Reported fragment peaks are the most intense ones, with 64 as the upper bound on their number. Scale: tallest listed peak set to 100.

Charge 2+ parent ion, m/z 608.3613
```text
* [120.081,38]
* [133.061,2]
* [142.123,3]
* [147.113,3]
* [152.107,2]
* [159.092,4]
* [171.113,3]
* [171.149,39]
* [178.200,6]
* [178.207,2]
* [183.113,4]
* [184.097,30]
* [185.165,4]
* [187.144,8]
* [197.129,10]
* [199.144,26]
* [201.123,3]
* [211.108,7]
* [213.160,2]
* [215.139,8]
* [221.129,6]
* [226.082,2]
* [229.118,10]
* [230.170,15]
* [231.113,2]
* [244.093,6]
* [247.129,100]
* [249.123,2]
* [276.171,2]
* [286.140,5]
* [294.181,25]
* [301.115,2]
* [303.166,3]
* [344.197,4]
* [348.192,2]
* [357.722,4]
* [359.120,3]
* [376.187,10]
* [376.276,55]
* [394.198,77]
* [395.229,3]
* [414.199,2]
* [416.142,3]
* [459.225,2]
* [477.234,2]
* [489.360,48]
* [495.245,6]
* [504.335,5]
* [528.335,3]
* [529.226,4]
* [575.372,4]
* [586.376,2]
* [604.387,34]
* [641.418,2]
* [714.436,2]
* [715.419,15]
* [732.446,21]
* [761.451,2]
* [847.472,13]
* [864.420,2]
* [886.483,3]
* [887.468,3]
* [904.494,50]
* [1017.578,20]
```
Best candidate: VVLGDQDLK[TMT6plex] 99%
Modifications: a TMT 6/10/11-plex tag on K9; Molecular formula: C51[13C]4H95N12[15N]O17; Theoretical neutral mass: 1214.7073 Da; Explained intensity: 50%; Bond coverage: 7 of 8; Taxon: Mus musculus; Neutral mass: 1214.708 Da
Assignments:
mz,ion
171.113,LG internal
171.149,a2
185.165,VL-CO internal
199.144,b2
201.123,DL-CO internal
213.160,VL internal
229.118,DL internal
230.170,whole tag
244.093,DQ internal
286.140,LGD internal
301.115,GDQ internal
357.722,y4-H2O++
359.120,DQD internal
376.276,y1
414.199,LGDQ internal
416.142,GDQD internal
489.360,y2
586.376,y3-H2O
604.387,y3
714.436,y4-H2O
715.419,y4-NH3
732.446,y4
847.472,y5
886.483,y6-H2O
887.468,y6-NH3
904.494,y6
1017.578,y7

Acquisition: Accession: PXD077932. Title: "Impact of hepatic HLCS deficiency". Material from Mus musculus was analysed. Recorded for this sample: run type: fraction series; material: liver; genotype: Hlcs floxed; time: 24 h fasted; tmt mix: eGFP-injected control and iCre-injected Hlcs liver knockout; fraction: 19. Digestion protease: trypsin. Instrument used: Orbitrap Fusion Lumos. Fragmentation used: HCD.